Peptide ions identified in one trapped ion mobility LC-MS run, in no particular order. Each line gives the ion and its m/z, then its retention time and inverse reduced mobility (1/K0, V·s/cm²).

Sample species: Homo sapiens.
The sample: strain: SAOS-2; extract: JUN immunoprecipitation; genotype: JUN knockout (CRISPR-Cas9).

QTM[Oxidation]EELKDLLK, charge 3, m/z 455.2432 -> 1/K0 0.713, RT 38.3 min
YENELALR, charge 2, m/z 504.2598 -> 1/K0 0.845, RT 28.2 min
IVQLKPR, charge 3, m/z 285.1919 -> 1/K0 0.646, RT 13.1 min
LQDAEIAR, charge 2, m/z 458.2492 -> 1/K0 0.762, RT 16.7 min
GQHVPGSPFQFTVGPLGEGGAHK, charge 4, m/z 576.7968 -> 1/K0 0.841, RT 56.2 min
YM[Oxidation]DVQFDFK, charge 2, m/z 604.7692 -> 1/K0 0.859, RT 47.1 min
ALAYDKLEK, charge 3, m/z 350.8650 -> 1/K0 0.684, RT 20.3 min
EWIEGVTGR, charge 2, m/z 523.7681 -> 1/K0 0.798, RT 37.4 min
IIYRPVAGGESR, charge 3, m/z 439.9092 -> 1/K0 0.751, RT 18.8 min
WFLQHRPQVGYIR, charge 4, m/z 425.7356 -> 1/K0 0.763, RT 42.1 min
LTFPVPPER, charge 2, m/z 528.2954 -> 1/K0 0.804, RT 49.3 min
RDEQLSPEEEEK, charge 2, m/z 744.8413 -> 1/K0 0.927, RT 13.2 min
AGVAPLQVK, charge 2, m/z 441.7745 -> 1/K0 0.748, RT 25.3 min
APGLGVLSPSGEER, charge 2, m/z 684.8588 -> 1/K0 0.920, RT 41.0 min
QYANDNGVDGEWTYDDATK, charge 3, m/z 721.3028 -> 1/K0 0.916, RT 42.4 min
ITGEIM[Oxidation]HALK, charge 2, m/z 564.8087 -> 1/K0 0.861, RT 20.0 min
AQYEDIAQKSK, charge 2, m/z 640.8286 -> 1/K0 0.921, RT 13.3 min
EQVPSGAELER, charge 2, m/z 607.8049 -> 1/K0 0.847, RT 24.5 min
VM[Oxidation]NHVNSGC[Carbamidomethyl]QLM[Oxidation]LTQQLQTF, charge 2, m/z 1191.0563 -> 1/K0 1.202, RT 64.1 min
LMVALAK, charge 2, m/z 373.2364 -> 1/K0 0.706, RT 31.1 min
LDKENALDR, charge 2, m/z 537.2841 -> 1/K0 0.828, RT 11.6 min
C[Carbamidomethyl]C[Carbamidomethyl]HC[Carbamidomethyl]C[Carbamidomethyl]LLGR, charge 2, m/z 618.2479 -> 1/K0 0.890, RT 14.5 min
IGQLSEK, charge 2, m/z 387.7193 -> 1/K0 0.722, RT 12.0 min
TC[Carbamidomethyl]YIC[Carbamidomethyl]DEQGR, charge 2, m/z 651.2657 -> 1/K0 0.870, RT 19.0 min
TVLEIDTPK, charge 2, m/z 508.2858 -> 1/K0 0.819, RT 36.4 min
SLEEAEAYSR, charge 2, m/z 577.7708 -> 1/K0 0.844, RT 22.0 min
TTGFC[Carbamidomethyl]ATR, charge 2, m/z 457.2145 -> 1/K0 0.753, RT 12.9 min
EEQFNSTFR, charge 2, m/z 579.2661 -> 1/K0 0.845, RT 25.7 min
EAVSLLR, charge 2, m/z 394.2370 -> 1/K0 0.734, RT 27.9 min
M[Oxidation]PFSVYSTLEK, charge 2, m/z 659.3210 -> 1/K0 0.897, RT 48.3 min
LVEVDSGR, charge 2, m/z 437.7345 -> 1/K0 0.770, RT 15.5 min
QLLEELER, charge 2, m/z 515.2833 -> 1/K0 0.845, RT 42.0 min
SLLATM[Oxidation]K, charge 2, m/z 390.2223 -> 1/K0 0.715, RT 15.1 min
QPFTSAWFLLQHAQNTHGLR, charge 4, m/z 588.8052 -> 1/K0 0.815, RT 69.7 min
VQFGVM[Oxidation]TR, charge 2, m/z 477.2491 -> 1/K0 0.782, RT 23.6 min
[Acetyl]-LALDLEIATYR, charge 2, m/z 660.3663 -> 1/K0 0.947, RT 82.7 min
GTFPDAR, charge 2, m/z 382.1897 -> 1/K0 0.700, RT 15.6 min
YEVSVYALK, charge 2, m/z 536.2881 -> 1/K0 0.840, RT 44.4 min
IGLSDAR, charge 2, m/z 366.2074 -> 1/K0 0.710, RT 18.5 min
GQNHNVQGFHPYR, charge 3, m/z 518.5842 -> 1/K0 0.781, RT 13.2 min
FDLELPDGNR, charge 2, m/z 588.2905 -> 1/K0 0.832, RT 56.0 min
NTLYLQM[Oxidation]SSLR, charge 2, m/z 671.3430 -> 1/K0 0.905, RT 36.6 min
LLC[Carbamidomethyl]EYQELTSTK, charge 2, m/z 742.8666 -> 1/K0 0.965, RT 43.7 min
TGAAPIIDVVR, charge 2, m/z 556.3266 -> 1/K0 0.828, RT 47.2 min
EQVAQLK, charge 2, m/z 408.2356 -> 1/K0 0.742, RT 12.8 min
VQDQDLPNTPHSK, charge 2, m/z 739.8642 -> 1/K0 0.942, RT 14.3 min
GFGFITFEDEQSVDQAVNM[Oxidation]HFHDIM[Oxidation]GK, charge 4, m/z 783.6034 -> 1/K0 0.949, RT 77.7 min
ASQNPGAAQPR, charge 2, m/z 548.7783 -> 1/K0 0.792, RT 7.2 min
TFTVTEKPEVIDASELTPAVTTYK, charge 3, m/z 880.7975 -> 1/K0 1.064, RT 70.2 min
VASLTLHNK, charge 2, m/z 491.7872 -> 1/K0 0.810, RT 13.3 min
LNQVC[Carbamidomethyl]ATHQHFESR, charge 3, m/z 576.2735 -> 1/K0 0.822, RT 13.4 min
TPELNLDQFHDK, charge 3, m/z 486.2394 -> 1/K0 0.742, RT 40.5 min
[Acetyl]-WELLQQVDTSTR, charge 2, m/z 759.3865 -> 1/K0 0.983, RT 61.1 min
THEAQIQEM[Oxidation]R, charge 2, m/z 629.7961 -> 1/K0 0.833, RT 8.3 min
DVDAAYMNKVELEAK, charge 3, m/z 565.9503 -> 1/K0 0.794, RT 44.2 min
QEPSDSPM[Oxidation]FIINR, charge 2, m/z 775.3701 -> 1/K0 0.970, RT 42.8 min